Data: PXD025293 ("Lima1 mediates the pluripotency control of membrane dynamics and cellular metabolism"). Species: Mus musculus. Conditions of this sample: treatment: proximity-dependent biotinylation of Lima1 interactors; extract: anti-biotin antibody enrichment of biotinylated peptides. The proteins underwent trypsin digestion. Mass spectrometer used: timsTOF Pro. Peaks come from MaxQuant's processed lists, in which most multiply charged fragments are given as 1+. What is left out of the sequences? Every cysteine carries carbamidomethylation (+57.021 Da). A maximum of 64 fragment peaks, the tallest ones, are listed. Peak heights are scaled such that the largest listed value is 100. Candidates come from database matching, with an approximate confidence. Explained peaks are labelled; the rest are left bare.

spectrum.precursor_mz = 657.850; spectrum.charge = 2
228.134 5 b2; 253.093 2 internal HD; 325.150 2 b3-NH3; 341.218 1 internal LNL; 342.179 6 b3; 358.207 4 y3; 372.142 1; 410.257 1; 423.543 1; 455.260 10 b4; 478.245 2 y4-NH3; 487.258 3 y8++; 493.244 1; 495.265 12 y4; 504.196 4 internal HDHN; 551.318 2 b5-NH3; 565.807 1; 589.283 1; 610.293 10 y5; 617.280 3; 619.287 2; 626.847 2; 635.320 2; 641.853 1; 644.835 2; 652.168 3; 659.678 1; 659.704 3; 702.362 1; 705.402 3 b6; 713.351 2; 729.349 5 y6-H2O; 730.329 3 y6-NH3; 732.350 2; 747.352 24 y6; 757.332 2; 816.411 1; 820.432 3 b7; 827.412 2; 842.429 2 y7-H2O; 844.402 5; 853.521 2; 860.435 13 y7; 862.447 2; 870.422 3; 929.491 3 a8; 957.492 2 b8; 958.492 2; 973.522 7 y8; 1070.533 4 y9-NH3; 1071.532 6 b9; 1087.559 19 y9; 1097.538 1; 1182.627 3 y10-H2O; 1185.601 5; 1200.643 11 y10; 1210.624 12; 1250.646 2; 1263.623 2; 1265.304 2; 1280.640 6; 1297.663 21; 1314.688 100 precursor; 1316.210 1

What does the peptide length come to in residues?
Its length is 11 residues.

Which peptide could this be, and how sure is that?
NLNLIHDHNPK
Match probability: 0.99
Other possibilities: none close

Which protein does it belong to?
Elongator complex protein 1 (Elp1, Q7TT37), residues 752 to 762.